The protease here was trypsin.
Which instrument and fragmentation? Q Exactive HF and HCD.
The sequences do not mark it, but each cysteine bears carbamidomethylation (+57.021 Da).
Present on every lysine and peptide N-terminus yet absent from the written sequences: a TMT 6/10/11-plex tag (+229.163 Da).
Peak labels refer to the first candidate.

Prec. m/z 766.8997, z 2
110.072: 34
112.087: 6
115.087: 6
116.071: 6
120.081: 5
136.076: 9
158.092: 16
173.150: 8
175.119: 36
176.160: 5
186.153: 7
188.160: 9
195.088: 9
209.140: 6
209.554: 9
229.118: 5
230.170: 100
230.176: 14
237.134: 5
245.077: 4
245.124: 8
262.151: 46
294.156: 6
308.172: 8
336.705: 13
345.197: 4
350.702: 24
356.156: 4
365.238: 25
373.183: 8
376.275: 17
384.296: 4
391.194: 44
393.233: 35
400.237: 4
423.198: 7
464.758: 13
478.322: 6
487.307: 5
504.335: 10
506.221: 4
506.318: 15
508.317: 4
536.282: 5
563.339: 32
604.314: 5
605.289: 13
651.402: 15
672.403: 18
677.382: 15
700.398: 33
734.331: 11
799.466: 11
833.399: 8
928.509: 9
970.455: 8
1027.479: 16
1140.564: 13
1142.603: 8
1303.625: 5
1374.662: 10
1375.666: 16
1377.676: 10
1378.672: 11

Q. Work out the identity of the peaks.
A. 175.119 = y1, 262.151 = y2, 391.194 = y3, 506.221 = y4, 605.289 = y5, 734.331 = y6, 833.399 = y7, 970.455 = y8, 1027.479 = y9, 1140.564 = y10, 393.233 = b1, 506.318 = b2, 563.339 = b3, 700.398 = b4, 799.466 = b5, 400.237 = b5++, 928.509 = b6, 464.758 = b6++, 1142.603 = b8, 158.092 = y1-NH3, 245.124 = y2-NH3, 373.183 = y3-H2O, 365.238 = a1, 478.322 = a2, 672.403 = a4, 195.088 = int(GH), 209.140 = int(HV-CO), 229.118 = int(VE), 237.134 = int(HV), 245.077 = int(DE), 294.156 = int(GHV), 308.172 = int(LGH), 423.198 = int(GHVE), 110.072 = immonium H, 112.087 = immonium R-NH3, 136.076 = immonium Y, 230.170 = tag ion

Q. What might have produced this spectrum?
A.
#1 YLGHVEVDESR, probability 0.99